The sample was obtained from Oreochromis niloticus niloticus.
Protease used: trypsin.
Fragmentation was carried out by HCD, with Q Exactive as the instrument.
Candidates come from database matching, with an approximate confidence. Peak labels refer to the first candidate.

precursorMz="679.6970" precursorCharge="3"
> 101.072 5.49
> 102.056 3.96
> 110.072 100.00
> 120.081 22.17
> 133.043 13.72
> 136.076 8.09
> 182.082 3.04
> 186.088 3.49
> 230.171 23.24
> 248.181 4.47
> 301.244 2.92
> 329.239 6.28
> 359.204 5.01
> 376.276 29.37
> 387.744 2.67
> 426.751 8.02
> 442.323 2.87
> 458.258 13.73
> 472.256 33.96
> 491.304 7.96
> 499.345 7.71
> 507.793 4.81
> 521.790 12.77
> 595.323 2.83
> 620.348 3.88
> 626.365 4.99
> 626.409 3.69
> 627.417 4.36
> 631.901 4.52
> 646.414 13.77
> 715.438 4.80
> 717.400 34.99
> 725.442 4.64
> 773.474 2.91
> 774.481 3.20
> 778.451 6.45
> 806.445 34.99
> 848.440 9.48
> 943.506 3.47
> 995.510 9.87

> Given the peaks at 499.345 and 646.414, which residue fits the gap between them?
Measured gap 147.069 versus residue mass 147.068: a match to phenylalanine (F).

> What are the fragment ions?
y1	376.276
y2	491.304
y3	620.348
y4	717.400
y4(2+)	359.204
y5	848.440
y6	995.510
b1	329.239
b2	442.323
b3	499.345
b4	646.414
b5	806.445
b6	943.506
b6(2+)	472.256
b7(2+)	521.790
b8(2+)	595.323
a1	301.244
a5	778.451
immonium E	102.056
immonium H	110.072
immonium F	120.081
immonium C(cam)	133.043
intact tag	230.171

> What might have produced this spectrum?
[TMT6plex]-VLGFC[Carbamidomethyl]HVFMPEDK[TMT6plex]
Probability: 99%